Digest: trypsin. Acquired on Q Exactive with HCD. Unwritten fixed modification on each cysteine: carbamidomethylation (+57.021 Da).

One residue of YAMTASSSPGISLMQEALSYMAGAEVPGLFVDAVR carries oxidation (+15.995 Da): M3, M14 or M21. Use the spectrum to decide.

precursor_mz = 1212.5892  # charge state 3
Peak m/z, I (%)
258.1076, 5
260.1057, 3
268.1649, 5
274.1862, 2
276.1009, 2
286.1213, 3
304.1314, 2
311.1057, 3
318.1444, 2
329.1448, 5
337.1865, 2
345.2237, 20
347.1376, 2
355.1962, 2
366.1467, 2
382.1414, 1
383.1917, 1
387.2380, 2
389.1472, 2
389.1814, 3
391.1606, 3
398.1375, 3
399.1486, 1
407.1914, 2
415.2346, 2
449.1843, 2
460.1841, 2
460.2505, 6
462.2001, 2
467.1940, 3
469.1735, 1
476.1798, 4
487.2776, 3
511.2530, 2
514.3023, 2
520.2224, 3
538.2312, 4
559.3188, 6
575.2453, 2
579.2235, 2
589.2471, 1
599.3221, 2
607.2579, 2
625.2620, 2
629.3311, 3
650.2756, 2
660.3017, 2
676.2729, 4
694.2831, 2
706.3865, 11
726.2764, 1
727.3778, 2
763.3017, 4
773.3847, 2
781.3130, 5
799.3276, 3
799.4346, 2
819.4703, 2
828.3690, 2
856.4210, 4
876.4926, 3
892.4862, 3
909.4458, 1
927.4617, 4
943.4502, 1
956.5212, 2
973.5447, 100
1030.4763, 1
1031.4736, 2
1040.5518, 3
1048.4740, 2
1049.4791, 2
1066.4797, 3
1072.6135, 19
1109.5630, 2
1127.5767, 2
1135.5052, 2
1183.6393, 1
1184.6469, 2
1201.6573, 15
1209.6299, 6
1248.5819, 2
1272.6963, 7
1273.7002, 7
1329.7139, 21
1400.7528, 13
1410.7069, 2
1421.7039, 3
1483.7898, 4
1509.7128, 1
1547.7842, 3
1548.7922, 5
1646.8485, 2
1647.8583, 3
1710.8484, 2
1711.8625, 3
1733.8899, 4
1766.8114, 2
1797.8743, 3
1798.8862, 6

Result: site M21, YAMTASSSPGISLMQEALSYM[+15.9949]AGAEVPGLFVDAVR. M21, not M14, is consistent with y15 at 1547.7842, y16 at 1710.8484 and y17 at 1797.8743. ion(s): b5 at 538.2312, y15 at 1547.7842 and y17 at 1797.8743 | fits: M21 | does not fit: M3.

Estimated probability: 0.98
Peaks accounted for:
- y9, 973.5447
- y13, 1329.7139
- y3, 345.2237
- y10, 1072.6135
- y11, 1201.6573
- y14, 1400.7528
- y6, 706.3865
- y12 isotope, 1273.7002
- y12, 1272.6963
- y4, 460.2505
- y17 isotope, 1798.8862
- y5, 559.3188
- b8-H2O, 781.3130
- y15 isotope, 1548.7922
- int. PGI, 268.1649
- int. QEA, 329.1448
- int. QE, 258.1076
- y15-CH4SO, 1483.7898
- b5, 538.2312
- y17-CH4SO, 1733.8899
- y15, 1547.7842
- y9++, 487.2776
- y8, 876.4926
- y17, 1797.8743
- int. YM[+15.9949], 311.1057
- int. SYM[+15.9949], 398.1375
- b8, 799.3276
- int. MTAS, 391.1606
- b5-H2O, 520.2224
- int. PGLFVD, 629.3311
- y16-CH4SO isotope, 1647.8583
- y16 isotope, 1711.8625
- b4, 467.1940
- int. MQ, 260.1057
- int. AMT-H2O, 286.1213
- b11, 1066.4797
- b6, 625.2620
- int. AMT, 304.1314
- int. PGLFV, 514.3023
- int. SPGI, 355.1962
- b6-H2O, 607.2579
- int. PGLF, 415.2346
- y9-NH3, 956.5212
- b4-H2O, 449.1843
- y2, 274.1862
- int. M[+15.9949]AGA, 347.1376
- b11-H2O isotope, 1049.4791
- b7-H2O, 694.2831
- int. PGISLM, 599.3221
- int. M[+15.9949]AG, 276.1009
- b12-H2O, 1135.5052
- y16-CH4SO, 1646.8485
- y7, 819.4703
- b3, 366.1467
- int. MQEA, 460.1841
- y16, 1710.8484
- int. MQE, 389.1472
- b13-H2O, 1248.5819
- b11-H2O, 1048.4740
- y11-H2O isotope, 1184.6469
- y27-NH3++, 1410.7069
- int. YM[+15.9949]A, 382.1414
- int. EVPG, 383.1917
- y11-H2O, 1183.6393
- int. SYM[+15.9949]A, 469.1735